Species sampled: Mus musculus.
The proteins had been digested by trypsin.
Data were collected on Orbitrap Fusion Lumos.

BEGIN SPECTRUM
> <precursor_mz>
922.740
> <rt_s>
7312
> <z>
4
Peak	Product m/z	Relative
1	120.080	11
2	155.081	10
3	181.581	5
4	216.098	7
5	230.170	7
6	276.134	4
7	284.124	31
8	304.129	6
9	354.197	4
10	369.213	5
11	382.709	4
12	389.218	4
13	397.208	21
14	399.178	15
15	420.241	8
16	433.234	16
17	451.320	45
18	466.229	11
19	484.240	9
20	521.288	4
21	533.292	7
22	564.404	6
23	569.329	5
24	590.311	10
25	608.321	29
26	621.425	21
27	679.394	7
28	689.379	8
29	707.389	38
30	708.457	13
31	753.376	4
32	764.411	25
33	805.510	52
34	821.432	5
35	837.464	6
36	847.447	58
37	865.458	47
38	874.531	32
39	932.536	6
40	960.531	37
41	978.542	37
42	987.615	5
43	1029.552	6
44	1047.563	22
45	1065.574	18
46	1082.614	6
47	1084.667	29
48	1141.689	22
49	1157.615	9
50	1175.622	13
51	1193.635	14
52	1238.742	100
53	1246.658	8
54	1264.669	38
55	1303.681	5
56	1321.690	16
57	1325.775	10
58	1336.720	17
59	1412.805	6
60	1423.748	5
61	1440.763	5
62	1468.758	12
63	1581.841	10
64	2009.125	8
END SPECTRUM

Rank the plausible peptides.
1. (+304.21)-DTSVGTLSQAGFLPGELSLSSPGPLS(+79.97)PSGIK(+304.21) (0.99)

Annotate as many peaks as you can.
120.080 is F immonium; 155.081 is int. PG; 216.098 is int. SQ; 276.134 is int. AGF; 284.124 is int. PGE; 389.218 is int. AGFL; 397.208 is int. LPGE; 420.241 is b1; 451.320 is y1; 484.240 is int. PGELS; 521.288 is b2; 564.404 is y2; 590.311 is b3-H2O; 608.321 is b3; 621.425 is y3; 679.394 is a4; 689.379 is b4-H2O; 707.389 is b4; 708.457 is y4; 764.411 is b5; 805.510 is y5; 837.464 is a6; 847.447 is b6-H2O; 865.458 is b6; 874.531 is y6-H3PO4; 960.531 is b7-H2O; 978.542 is b7; 987.615 is y7-H3PO4; 1047.563 is b8-H2O; 1065.574 is b8; 1084.667 is y8-H3PO4; 1141.689 is y9-H3PO4; 1175.622 is b9-H2O; 1193.635 is b9; 1238.742 is y10-H3PO4; 1246.658 is b10-H2O; 1264.669 is b10; 1303.681 is b11-H2O; 1321.690 is b11; 1325.775 is y11-H3PO4; 1336.720 is y10; 1412.805 is y12-H3PO4; 1423.748 is y11; 1440.763 is a12; 1468.758 is b12; 1581.841 is b13; 2009.125 is y18-H3PO4

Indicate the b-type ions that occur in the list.
b1, b2, b3, b4, b5, b6, b7, b8, b9, b10, b11, b12 and b13.